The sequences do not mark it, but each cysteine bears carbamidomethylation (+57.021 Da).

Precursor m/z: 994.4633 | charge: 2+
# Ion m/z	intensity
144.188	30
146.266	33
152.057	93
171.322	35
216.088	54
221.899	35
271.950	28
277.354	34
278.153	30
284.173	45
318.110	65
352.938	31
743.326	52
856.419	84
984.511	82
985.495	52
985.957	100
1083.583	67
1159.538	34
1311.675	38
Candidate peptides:
1. MADMNNEVVKLSEENHK	0.90
Precursor error: -0.9 ppm; Share of listed intensity explained: 52%; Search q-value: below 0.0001; Source protein: Cell cycle protein GpsB (gpsB, Q99U42); Species: Staphylococcus aureus; Neutral mass: 1986.912 Da; Order not shown by the fragments: M1-D3, M4-N6, E7-V8, S12-N15, H16-K17
Fragment assignments: 284.173 y2; 743.326 y6; 856.419 y7; 984.511 y8; 1083.583 y9; 1311.675 y11; 318.110 b3; 985.957 precursor-NH3 2+

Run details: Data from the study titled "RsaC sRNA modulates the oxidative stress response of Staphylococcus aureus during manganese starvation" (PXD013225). Species sampled: Staphylococcus aureus. The sample: material: cytoplasmic proteins; method: label-free nanoLC-MS/MS. Enzyme used for proteolysis: trypsin.